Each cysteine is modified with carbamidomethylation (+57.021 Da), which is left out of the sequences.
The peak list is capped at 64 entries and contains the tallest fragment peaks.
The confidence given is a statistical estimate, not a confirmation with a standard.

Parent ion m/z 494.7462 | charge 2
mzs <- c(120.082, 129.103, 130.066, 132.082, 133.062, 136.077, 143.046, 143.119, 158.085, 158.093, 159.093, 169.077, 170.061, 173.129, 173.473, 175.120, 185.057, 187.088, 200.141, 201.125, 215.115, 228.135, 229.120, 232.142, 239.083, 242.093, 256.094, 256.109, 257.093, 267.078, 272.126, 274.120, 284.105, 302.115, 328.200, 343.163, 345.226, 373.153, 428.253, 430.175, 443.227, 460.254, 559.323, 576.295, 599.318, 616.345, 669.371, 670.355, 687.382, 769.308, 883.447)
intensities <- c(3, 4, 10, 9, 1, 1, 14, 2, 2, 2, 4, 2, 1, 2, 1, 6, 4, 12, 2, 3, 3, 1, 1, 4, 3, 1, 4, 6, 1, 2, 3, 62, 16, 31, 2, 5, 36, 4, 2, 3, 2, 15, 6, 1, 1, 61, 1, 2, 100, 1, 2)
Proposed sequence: DWAGVDIGR (almost certain)
Intensity explained: 80% | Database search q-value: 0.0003 | Protein's organism: Kuenenia stuttgartiensis | Neutral mass: 987.478 Da | Order taken from the database: D1-W2
Marked peaks: y(1)-NH3 = 158.093, imm W = 159.093, y(1) = 175.120, internal DI-CO = 201.125, y(2)-NH3 = 215.115, internal AGV = 228.135, internal DI = 229.120, y(2) = 232.142, internal GVD = 272.126, a(2) = 274.120, b(2)-H2O = 284.105, b(2) = 302.115, y(3)-NH3 = 328.200, internal AGVD = 343.163, y(3) = 345.226, b(3) = 373.153, b(4) = 430.175, y(4)-NH3 = 443.227, y(4) = 460.254, y(5) = 559.323, y(6)-NH3 = 599.318, y(6) = 616.345, y(7)-H2O = 669.371, y(7)-NH3 = 670.355, y(7) = 687.382

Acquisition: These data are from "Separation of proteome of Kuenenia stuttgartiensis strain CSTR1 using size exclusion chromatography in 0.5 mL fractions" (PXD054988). The sample under study is from Candidatus Kuenenia stuttgartensis. Cell extract of the anammox bacterium Kuenenia stuttgartiensis strain CSTR1 was separated by size exclusion chromatography into 0.5 mL fractions. Each fraction and the crude extract were analysed by shotgun proteomics to map protein elution profiles. Sample conditions: run type: fraction series; strain: CSTR1; material: cell extract; extract: size exclusion fraction F3 (0.5 mL); fraction: F3. enzyme=trypsin. Acquired on Orbitrap Fusion with HCD.